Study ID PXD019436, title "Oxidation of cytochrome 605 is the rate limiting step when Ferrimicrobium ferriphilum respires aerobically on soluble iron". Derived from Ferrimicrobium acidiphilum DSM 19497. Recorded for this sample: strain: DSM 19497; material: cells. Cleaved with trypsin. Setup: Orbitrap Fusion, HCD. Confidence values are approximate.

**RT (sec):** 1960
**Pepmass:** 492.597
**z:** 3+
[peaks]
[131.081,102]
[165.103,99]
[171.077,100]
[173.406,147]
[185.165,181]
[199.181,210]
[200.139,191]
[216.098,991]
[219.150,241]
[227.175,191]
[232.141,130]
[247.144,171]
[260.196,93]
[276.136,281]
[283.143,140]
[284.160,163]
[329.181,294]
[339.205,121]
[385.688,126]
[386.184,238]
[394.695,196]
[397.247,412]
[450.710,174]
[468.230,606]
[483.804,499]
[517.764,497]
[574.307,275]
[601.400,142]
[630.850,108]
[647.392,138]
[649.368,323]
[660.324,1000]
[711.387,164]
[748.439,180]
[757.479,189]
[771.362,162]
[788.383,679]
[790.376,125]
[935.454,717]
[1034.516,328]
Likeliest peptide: TNLIVFQGSFHGR [99%]
Modifications: none
Elemental formula: C67H102N20O18
Theoretical neutral mass: 1474.7681 Da
Intensity explained: 67%
Bond coverage: 7 of 12
From protein: (S)-3-amino-2-methylpropionate transaminase (davT1, A0A0D8FYL7)
Stretches of unproven order: T1-N2, G8-H11, G12-R13
Fragment assignments: 660.324 y6, 216.098 b2, 935.454 y8, 788.383 y7, 468.230 y8++, 517.764 y9++, 1034.516 y9, 329.181 b3, 276.136 internal FQ, 574.307 y10++, 219.150 internal VF-CO, 386.184 y7-NH3++, 199.181 internal LI-CO, 394.695 y7++, 227.175 internal LI, 247.144 internal VF, 771.362 y7-NH3, 232.141 y2, 385.688 y7-H2O++, 630.850 y11++